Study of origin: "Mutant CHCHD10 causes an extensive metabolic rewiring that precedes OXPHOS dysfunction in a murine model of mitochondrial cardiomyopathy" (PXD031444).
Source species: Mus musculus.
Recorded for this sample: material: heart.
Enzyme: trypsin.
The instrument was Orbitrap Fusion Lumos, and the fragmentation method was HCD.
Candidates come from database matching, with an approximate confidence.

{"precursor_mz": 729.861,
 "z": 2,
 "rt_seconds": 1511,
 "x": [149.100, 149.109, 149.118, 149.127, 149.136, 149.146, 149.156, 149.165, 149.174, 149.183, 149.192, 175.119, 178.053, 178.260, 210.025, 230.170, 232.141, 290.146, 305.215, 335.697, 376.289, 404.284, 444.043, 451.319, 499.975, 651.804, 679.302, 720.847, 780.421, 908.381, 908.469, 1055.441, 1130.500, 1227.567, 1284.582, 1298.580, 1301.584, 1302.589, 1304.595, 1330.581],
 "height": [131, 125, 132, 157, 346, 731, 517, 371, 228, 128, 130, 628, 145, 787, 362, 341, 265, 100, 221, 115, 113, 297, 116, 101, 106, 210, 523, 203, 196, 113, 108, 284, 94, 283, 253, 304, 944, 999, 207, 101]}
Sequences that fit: {"[+304.2071]-VFNDQSSSDR": "very high, 99%"}
Modifications: a TMTpro tag on the N-terminus
Calculated monoisotopic mass: 1457.7071 Da
Explained intensity: 21%
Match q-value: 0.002
Protein: Ubiquitin thioesterase OTUB2 (Otub2, Q9CQX0)
Protein's organism: Mus musculus
Observed mass: 1457.707 Da
Order not fixed by the main ion series: N3-D4, Q5-S8
Identified fragments: 175.119 y1, 679.302 y6, 404.284 b1, 1055.441 y9, 305.215 cleaved tag, 780.421 b4, 376.289 a1, 908.381 y8, 290.146 y2